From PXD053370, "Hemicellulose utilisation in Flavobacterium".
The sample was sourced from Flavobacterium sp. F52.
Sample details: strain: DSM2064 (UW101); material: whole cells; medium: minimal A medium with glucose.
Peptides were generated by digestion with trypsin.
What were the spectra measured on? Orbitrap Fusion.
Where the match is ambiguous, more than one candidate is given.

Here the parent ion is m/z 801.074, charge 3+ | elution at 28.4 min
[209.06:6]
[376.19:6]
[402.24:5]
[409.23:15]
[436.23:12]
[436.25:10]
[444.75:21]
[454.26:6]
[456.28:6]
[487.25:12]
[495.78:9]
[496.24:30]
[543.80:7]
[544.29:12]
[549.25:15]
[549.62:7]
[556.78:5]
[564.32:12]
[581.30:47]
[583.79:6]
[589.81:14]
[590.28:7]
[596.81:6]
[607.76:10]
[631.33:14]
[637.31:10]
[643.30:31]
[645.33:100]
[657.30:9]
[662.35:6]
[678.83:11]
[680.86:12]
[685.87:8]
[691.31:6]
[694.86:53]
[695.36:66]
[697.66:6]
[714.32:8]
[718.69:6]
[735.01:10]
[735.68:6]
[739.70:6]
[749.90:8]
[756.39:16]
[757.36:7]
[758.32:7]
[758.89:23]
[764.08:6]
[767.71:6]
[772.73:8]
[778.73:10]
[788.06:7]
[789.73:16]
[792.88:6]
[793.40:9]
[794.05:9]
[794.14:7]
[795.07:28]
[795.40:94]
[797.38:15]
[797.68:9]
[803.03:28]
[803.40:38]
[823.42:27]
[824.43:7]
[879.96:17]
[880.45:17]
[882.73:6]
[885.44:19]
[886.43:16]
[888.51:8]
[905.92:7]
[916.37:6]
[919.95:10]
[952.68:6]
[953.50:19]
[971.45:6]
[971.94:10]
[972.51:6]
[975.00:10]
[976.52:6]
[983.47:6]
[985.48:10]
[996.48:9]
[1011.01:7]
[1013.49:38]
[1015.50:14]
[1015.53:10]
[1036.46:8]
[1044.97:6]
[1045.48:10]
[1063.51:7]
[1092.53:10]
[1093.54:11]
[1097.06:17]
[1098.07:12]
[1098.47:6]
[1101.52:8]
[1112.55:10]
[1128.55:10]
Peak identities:
376.19 internal-IFN[Deamidated]
409.23 b8++
436.23 b4
436.25 b9-NH3++
444.75 b9++
496.24 y4
556.78 y9++
564.32 b5
581.30 b12++
643.30 y5
645.33 b13++
685.87 b14-H2O++
694.86 b14++
695.36 b14++ isotope
749.90 b15-H2O++
756.39 y6
757.36 y13++
758.89 b15++
792.88 y14++
795.07 precursor-H2O+++
795.40 precursor-NH3+++
823.42 b16++
879.96 b17++
885.44 y7
888.51 b9
953.50 b18++
972.51 b10-NH3
996.48 y8-NH3
1011.01 b19++
1013.49 y8
1092.53 b20++
1097.06 y20++
1112.55 y9
Sequences that fit: {"AHNIKPGVATGDQVQEIFN[Deamidated]YAK": 0.95}
PTMs: deamidation on N19
Formula: C107H165N29O34
Matched intensity: 55%
Cleavages seen: 14 of 21
Protein: Fructose-bisphosphate aldolase (fbaA, A0A1G5AYS1)
Position in protein: 2-23
Precursor neutral mass: 2400.200 Da